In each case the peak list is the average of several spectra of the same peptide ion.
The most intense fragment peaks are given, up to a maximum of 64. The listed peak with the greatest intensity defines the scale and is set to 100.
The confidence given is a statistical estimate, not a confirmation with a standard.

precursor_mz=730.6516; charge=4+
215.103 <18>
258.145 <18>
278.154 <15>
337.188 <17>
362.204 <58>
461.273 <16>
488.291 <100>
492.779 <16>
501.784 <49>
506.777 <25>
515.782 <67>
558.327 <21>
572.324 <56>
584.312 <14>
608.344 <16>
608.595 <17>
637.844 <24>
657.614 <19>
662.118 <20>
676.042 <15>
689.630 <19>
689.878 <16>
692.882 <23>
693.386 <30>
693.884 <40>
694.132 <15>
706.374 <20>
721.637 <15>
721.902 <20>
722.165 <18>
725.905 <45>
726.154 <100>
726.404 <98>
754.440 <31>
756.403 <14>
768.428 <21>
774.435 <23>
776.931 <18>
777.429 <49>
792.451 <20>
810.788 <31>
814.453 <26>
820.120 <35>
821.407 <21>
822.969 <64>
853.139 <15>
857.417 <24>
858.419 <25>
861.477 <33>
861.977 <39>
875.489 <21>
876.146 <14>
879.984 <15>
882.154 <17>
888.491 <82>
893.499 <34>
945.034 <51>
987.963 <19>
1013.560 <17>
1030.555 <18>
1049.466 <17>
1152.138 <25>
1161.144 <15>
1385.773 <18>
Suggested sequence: IRLNHSATHLMHAALRQ[+0.9840]VLGTHVSQK
Conf.: 0.75
Other candidates: IRLN[+0.9840]HSATHLMHAALRQVLGTHVSQK (prob. 0.15)
Protein's organism: Escherichia coli
Explained peaks (top candidate):
215.103 <18> "none"
258.145 <18> "y2-NH3"
278.154 <15> "none"
337.188 <17> "none"
362.204 <58> "y3"
461.273 <16> "y4"
488.291 <100> "none"
492.779 <16> "none"
501.784 <49> "none"
506.777 <25> "b9-H2O²⁺"
515.782 <67> "b9²⁺"
558.327 <21> "none"
572.324 <56> "b10²⁺"
584.312 <14> "none"
608.344 <16> "b16³⁺"
608.595 <17> "none"
637.844 <24> "b11²⁺"
657.614 <19> "none"
662.118 <20> "none"
676.042 <15> "none"
689.630 <19> "none"
689.878 <16> "none"
692.882 <23> "none"
693.386 <30> "none"
693.884 <40> "none"
694.132 <15> "none"
706.374 <20> "b12²⁺"
721.637 <15> "none"
721.902 <20> "none"
722.165 <18> "none"
725.905 <45> "none"
726.154 <100> "precursor-H2O⁴⁺"
726.404 <98> "precursor-NH3⁴⁺"
754.440 <31> "none"
756.403 <14> "y7"
768.428 <21> "none"
774.435 <23> "b7-H2O"
776.931 <18> "none"
777.429 <49> "none"
792.451 <20> "b7"
810.788 <31> "none"
814.453 <26> "y15-H2O²⁺"
820.120 <35> "none"
821.407 <21> "none"
822.969 <64> "none"
853.139 <15> "none"
857.417 <24> "none"
858.419 <25> "none"
861.477 <33> "none"
861.977 <39> "none"
875.489 <21> "b8-H2O"
876.146 <14> "none"
879.984 <15> "y16-H2O²⁺"
882.154 <17> "none"
888.491 <82> "none"
893.499 <34> "b8"
945.034 <51> "none"
987.963 <19> "none"
1013.560 <17> "none"
1030.555 <18> "b9"
1049.466 <17> "none"
1152.138 <25> "none"
1161.144 <15> "none"
1385.773 <18> "none"

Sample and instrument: Sample species: Escherichia coli. The fragments were produced by HCD.